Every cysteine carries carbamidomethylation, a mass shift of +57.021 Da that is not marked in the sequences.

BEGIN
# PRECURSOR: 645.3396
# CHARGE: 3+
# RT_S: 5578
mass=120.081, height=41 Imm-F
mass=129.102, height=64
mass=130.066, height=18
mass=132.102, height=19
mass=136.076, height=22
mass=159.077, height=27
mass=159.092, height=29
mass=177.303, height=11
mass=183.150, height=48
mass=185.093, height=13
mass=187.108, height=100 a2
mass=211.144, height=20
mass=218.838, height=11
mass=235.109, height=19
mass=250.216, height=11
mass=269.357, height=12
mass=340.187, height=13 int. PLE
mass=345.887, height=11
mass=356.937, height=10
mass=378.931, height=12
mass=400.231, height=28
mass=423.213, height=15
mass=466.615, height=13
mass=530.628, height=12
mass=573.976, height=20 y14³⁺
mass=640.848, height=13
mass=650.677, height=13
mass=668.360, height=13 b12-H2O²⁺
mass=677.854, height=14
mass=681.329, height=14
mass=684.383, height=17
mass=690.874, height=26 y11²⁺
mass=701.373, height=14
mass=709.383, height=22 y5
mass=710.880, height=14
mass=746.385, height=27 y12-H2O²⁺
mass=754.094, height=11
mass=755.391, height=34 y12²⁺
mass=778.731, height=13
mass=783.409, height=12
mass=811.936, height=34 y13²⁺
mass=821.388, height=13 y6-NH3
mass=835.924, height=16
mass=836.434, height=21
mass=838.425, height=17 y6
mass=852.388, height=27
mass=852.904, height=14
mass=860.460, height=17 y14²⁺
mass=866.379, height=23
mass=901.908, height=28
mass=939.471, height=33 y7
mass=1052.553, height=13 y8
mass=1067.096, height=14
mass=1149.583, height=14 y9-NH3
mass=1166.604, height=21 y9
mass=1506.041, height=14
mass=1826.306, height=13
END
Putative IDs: {"DVPLETLNLTEKQRFM": 0.99}
Mods: none
Calculated monoisotopic mass: 1932.9979 Da
Precursor mass error: -0.5 ppm
Protein's organism: Trichoplusia ni
Observed mass: 1932.997 Da
Residues whose order the peaks leave open: D1-V2, T6-L7, K12-M16

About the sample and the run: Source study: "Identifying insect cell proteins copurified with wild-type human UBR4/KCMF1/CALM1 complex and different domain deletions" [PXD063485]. Sample from Trichoplusia ni. Recorded for this sample: strain: High Five cells; material: purified recombinant human UBR4/KCMF1/CALM1 complex with copurified insect proteins; extract: HisTrap affinity and size-exclusion purification. Enzymatic digestion was performed using Asp-N. Fragmentation by HCD; spectra measured on Orbitrap Exploris 480.